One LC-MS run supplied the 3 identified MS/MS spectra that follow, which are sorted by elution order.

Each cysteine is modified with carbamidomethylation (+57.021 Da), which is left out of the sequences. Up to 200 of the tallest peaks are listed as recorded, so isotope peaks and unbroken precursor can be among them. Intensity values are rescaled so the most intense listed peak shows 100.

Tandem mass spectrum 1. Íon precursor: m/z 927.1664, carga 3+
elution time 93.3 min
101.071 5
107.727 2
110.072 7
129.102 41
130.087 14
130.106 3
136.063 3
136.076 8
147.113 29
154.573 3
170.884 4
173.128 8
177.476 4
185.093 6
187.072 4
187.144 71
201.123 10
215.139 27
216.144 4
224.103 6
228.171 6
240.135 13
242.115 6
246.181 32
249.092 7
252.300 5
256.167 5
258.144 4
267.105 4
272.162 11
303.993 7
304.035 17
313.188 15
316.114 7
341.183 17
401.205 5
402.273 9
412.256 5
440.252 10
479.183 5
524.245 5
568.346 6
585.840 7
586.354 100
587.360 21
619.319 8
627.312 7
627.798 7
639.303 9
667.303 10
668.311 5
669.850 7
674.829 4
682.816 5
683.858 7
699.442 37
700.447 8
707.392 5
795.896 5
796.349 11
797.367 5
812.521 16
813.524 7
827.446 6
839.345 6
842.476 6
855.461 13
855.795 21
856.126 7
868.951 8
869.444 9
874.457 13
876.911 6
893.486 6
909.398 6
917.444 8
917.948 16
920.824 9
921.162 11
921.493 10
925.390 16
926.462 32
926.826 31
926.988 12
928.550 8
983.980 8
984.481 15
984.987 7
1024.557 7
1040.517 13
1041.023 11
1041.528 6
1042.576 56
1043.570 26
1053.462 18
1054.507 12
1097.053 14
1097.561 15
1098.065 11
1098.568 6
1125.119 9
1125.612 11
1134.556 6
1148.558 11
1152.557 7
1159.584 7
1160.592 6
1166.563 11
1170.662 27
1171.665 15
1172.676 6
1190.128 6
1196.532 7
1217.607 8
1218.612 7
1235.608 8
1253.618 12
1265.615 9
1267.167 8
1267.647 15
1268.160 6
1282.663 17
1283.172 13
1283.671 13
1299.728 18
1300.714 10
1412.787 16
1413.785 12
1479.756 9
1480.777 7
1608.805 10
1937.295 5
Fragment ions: imm(H) = 110.072, y1-H2O = 129.102, y1-NH3 = 130.087, y1-H2O isotope = 130.106, y1 = 147.113, y3++ = 173.128, internal PS = 185.093, internal GE = 187.072, a2 = 187.144, internal LS = 201.123, b2 = 215.139, b2 isotope = 216.144, internal PSG-H2O = 224.103, y2-H2O = 228.171, internal EK-H2O = 240.135, internal PSG = 242.115, y2 = 246.181, internal GVV = 256.167, internal EK = 258.144, b3 = 272.162, internal GEE = 316.114, internal PSGV = 341.183, b4 = 401.205, y4 = 402.273, internal PSGVV = 440.252, internal HEEK = 524.245, y6-H2O = 568.346, y11++ = 585.840, y6 = 586.354, y6 isotope = 587.360, b11++ = 627.312, b6 = 667.303, b6 isotope = 668.311, b12-H2O++ = 674.829, b12++ = 683.858, y7 = 699.442, y7 isotope = 700.447, b14-H2O++ = 795.896, b7 = 796.349, y8 = 812.521, y8 isotope = 813.524, b15++ = 868.951, b16-NH3++ = 917.948, precursor-H2O+++ = 920.824, precursor-H2O+++ isotope = 921.162, precursor-H2O+++ 2nd isotope = 921.493, b8 = 925.390, precursor+++ = 926.826, b17++ = 983.980, b17++ isotope = 984.481, b17++ 2nd isotope = 984.987, y10-H2O = 1024.557, b18++ = 1040.517, b18++ isotope = 1041.023, b18++ 2nd isotope = 1041.528, y10 = 1042.576, y10 isotope = 1043.570, b19++ = 1097.053, b19++ isotope = 1097.561, b19++ 2nd isotope = 1098.065, b19++ 3rd isotope = 1098.568, y20++ = 1125.119, y20++ isotope = 1125.612, b10-H2O = 1148.558, b10 = 1166.563, y11 = 1170.662, y11 isotope = 1171.665, y11 2nd isotope = 1172.676, b22++ = 1217.607, b11-H2O = 1235.608, b11 = 1253.618, b23++ = 1267.167, y23++ = 1282.663, y23++ isotope = 1283.172, y23++ 2nd isotope = 1283.671, y12 = 1299.728, y13 = 1412.787, y13 isotope = 1413.785, b13 = 1479.756, b14 = 1608.805
Call: TLGEEHEEKLSILEKDDILPSGVVK at M+1
Reliability: secure
Monoisotopic mass: 2777.4699 Da
Share of listed intensity explained: 73%
Cleavages seen: 20 of 24
Protein's organism: Helicobacter cinaedi

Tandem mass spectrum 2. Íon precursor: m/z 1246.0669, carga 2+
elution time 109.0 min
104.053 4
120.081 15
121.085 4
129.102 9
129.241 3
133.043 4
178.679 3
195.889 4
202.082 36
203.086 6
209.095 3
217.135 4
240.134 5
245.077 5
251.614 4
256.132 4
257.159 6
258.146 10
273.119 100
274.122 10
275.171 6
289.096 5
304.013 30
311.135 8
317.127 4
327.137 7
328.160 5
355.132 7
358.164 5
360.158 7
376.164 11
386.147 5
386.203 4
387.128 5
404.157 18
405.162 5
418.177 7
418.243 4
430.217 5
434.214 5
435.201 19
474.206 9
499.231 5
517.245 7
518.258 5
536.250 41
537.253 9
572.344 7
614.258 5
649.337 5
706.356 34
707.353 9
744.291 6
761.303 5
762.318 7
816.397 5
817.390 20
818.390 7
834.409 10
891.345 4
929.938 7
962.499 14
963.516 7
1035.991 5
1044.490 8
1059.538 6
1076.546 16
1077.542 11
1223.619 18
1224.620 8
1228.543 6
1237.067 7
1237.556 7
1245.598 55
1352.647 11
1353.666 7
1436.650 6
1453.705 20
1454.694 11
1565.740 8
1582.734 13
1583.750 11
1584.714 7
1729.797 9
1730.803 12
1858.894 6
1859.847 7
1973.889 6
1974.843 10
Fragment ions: imm(M) = 104.053, imm(F) = 120.081, imm(F) isotope = 121.085, y1-H2O = 129.102, imm(C(cam)) = 133.043, b2 = 202.082, internal AM = 203.086, internal DE = 245.077, y2-H2O = 257.159, y2-NH3 = 258.146, b3 = 273.119, b3 isotope = 274.122, y2 = 275.171, internal CQ = 289.096, internal NAM = 317.127, internal MLD = 360.158, a4 = 376.164, b4-H2O = 386.147, b4-NH3 = 387.128, b4 = 404.157, b4 isotope = 405.162, y3-NH3 = 418.177, y3 = 435.201, b5-H2O = 499.231, b5 = 517.245, y4 = 536.250, y4 isotope = 537.253, b6-H2O = 614.258, y5 = 649.337, y6 = 706.356, y6 isotope = 707.353, b7-NH3 = 744.291, b7 = 761.303, y7-H2O = 816.397, y7-NH3 = 817.390, y7-NH3 isotope = 818.390, y7 = 834.409, b8-NH3 = 891.345, y15++ = 929.938, y8 = 962.499, y9-NH3 = 1059.538, y9 = 1076.546, y9 isotope = 1077.542, y10 = 1223.619, y10 isotope = 1224.620, precursor-NH3++ = 1237.067, y11 = 1352.647, y12 = 1453.705, y13-NH3 = 1565.740, y13 = 1582.734, y13 isotope = 1583.750, y14 = 1729.797, y14 isotope = 1730.803, y15 = 1858.894, y16 = 1973.889
Call: SNAMLDEFETEFNKQGITCQK at M+1
Reliability: secure
Monoisotopic mass: 2489.1203 Da
Share of listed intensity explained: 70%
Cleavages seen: 18 of 20
Protein's organism: Helicobacter cinaedi

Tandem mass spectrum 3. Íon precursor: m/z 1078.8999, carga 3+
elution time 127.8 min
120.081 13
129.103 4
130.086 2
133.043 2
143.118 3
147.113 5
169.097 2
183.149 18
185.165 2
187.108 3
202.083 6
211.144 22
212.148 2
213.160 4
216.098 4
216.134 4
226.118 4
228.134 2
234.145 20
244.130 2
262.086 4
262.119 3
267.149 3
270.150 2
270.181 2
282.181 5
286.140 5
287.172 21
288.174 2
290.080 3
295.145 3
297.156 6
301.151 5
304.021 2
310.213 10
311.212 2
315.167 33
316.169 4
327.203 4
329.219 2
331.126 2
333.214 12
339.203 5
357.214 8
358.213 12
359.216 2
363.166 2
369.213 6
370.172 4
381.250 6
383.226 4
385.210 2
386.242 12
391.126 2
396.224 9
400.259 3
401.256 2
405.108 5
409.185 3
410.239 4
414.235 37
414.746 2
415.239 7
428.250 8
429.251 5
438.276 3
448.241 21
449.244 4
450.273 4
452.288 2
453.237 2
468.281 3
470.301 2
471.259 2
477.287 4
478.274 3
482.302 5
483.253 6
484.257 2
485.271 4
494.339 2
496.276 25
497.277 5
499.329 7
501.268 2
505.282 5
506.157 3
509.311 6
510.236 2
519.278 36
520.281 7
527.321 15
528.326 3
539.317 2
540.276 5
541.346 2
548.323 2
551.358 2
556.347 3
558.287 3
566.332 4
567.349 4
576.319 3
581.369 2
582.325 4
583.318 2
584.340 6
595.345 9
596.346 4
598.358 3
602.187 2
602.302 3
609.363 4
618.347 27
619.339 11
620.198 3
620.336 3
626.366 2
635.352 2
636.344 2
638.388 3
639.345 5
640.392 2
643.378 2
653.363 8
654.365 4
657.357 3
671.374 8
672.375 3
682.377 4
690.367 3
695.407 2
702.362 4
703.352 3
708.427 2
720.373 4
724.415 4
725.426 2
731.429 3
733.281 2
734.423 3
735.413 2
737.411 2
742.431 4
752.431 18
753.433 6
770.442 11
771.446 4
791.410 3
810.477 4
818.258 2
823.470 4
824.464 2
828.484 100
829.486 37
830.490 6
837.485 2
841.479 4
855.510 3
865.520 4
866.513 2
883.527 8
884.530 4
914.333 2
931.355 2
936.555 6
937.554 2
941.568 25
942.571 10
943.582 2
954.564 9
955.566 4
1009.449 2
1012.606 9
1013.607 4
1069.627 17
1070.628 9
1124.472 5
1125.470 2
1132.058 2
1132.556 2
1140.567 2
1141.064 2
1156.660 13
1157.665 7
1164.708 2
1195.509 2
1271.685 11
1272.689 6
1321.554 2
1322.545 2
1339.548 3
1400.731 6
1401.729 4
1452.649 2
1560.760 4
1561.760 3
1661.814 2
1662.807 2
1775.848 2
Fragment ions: imm(F) = 120.081, y1-H2O = 129.103, y1-NH3 = 130.086, imm(C(cam)) = 133.043, y1 = 147.113, internal AP = 169.097, internal PI-CO = 183.149, internal IV-CO = 185.165, internal SV = 187.108, b3 = 202.083, internal PI = 211.144, internal PI isotope = 212.148, internal IV = 213.160, internal NT = 216.098, y2-H2O = 216.134, internal GSV-H2O = 226.118, internal GGI = 228.134, y2 = 234.145, internal GSV = 244.130, internal TC = 262.086, internal FN = 262.119, internal FF-CO = 267.149, internal GIV = 270.181, internal IAP = 282.181, internal VAD = 286.140, a4 = 287.172, a4 isotope = 288.174, internal CE = 290.080, internal FF = 295.145, b4-H2O = 297.156, internal PIV = 310.213, b4 = 315.167, b4 isotope = 316.169, internal GGIV = 327.203, internal DSGA = 331.126, y3 = 333.214, internal GALP = 339.203, y7-H2O++ = 357.214, internal PIF = 358.213, internal PIF isotope = 359.216, internal FNT = 363.166, internal VIAP = 381.250, internal VADV = 385.210, a5 = 386.242, internal TCE = 391.126, b5-H2O = 396.224, internal CED = 405.108, internal FFN = 409.185, b5 = 414.235, y8++ = 414.746, b5 isotope = 415.239, internal APIF = 429.251, y4 = 448.241, y4 isotope = 449.244, internal PIVAD = 496.276, internal PIVAD isotope = 497.277, y5-H2O = 501.268, internal PIFF = 505.282, internal TCED = 506.157, b6-H2O = 509.311, internal FFNT = 510.236, y5 = 519.278, y5 isotope = 520.281, b6 = 527.321, b6 isotope = 528.326, a7 = 556.347, b7-H2O = 566.332, b7 = 584.340, internal PIVADV = 595.345, internal PIVADV isotope = 596.346, y6 = 618.347, y13++ = 636.344, a8 = 643.378, b8-H2O = 653.363, b8-H2O isotope = 654.365, b8 = 671.374, b8 isotope = 672.375, internal PIFFNT = 720.373, y7 = 731.429, b9-H2O = 752.431, b9-H2O isotope = 753.433, b9 = 770.442, b9 isotope = 771.446, y8-H2O = 810.477, y8 = 828.484, y8 isotope = 829.486, y8 2nd isotope = 830.490, b10-H2O = 865.520, b10 = 883.527, b10 isotope = 884.530, b11-H2O = 936.555, b11-H2O isotope = 937.554, y9 = 941.568, y9 isotope = 942.571, y9 2nd isotope = 943.582, b11 = 954.564, b11 isotope = 955.566, y10 = 1012.606, y10 isotope = 1013.607, y11 = 1069.627, y11 isotope = 1070.628, y21-NH3++ = 1132.058, y21-NH3++ isotope = 1132.556, y21++ = 1140.567, y21++ isotope = 1141.064, y12 = 1156.660, y12 isotope = 1157.665, b13 = 1164.708, y13 = 1271.685, y13 isotope = 1272.689, y14 = 1400.731, y14 isotope = 1401.729, y15 = 1560.760, y15 isotope = 1561.760, y16 = 1661.814, y16 isotope = 1662.807, y17 = 1775.848
Call: SGGIVIGSVIAPIFFNTCEDSGALPIVADVSK at M+1
Reliability: secure
Monoisotopic mass: 3232.6690 Da
Share of listed intensity explained: 79%
Cleavages seen: 27 of 31
Protein's organism: Helicobacter cinaedi

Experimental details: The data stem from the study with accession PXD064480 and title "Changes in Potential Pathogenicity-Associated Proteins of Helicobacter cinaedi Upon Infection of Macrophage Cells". The sample was sourced from Helicobacter cinaedi CCUG 18818 = ATCC BAA-847. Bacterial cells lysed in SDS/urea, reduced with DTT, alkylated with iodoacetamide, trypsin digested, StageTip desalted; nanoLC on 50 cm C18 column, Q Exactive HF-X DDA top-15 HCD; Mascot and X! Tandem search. Conditions of this sample: strain: ATCC BAA-847. The enzyme used for digestion was trypsin.